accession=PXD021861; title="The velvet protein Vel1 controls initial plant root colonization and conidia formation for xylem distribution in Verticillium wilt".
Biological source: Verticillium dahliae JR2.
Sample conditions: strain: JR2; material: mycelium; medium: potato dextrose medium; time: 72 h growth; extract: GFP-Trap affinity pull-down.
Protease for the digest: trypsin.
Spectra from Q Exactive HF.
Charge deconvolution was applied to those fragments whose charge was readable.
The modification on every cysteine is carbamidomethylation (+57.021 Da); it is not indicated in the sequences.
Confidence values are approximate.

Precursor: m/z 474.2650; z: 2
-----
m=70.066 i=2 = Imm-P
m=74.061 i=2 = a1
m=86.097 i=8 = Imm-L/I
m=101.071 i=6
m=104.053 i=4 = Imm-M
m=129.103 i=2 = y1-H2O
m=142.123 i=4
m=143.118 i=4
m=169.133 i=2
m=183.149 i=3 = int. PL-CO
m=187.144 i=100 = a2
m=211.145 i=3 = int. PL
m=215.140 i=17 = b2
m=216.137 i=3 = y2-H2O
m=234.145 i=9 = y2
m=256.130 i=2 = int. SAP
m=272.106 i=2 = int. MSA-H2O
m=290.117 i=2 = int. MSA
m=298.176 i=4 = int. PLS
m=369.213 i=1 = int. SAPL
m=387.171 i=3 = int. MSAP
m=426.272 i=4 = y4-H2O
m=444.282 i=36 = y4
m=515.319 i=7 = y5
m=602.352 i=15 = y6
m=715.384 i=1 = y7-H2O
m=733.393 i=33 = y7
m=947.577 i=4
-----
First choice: TIMSAPLSK, 99%
Chemical formula: C41H74N10O13S
Theoretical neutral mass: 946.5158 Da
Bond coverage: 5 of 8
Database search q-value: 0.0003
Precursor neutral mass: 946.515 Da